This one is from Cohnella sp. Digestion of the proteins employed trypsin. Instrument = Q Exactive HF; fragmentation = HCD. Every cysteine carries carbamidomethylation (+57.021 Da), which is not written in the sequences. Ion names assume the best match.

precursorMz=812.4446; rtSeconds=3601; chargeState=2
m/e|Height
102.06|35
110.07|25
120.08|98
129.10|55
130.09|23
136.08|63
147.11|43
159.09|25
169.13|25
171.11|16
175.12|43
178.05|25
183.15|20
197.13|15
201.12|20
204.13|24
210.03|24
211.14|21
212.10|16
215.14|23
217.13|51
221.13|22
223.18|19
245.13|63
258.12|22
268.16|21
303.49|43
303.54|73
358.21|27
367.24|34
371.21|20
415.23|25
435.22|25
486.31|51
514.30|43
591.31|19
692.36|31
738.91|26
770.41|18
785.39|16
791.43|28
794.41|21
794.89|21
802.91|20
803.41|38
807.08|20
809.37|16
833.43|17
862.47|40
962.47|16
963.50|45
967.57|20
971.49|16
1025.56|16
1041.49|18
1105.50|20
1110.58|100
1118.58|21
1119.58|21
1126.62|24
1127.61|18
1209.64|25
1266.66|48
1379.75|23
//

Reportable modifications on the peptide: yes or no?
No, none.

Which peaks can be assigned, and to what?
147.11 is y1 +K | 204.13 is y2 +G | 435.22 is y5 +SGS | 591.31 is y7 +GV | 692.36 is y8 +T | 791.43 is y9 +V | 862.47 is y10 +A | 963.50 is y11 +T | 1110.58 is y12 +F | 1209.64 is y13 +V | 1266.66 is y14 +G | 1379.75 is y15 +L | 738.91 is y16 2+ +P | 245.13 is b2 +FP | 358.21 is b3 +L | 415.23 is b4 +G | 514.30 is b5 +V | 129.10 is y1-H2O | 130.09 is y1-NH3 | 217.13 is a2 | 486.31 is a5 | 171.11 is int LG | 183.15 is int PL-CO | 201.12 is int VT | 211.14 is int PL | 268.16 is int PLG | 367.24 is int PLGV | 120.08 is imm(F)

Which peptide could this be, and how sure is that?
FPLGVFTAVTGVSGSGK
Probability: 0.99

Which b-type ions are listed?
b2, b3, b4 and b5.

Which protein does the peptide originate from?
UvrABC system protein A (uvrA, A0A3D9KBM0, Cohnella phaseoli), residues 629 to 645 (other genes whose proteins hold it: 1).

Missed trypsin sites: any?
There are none.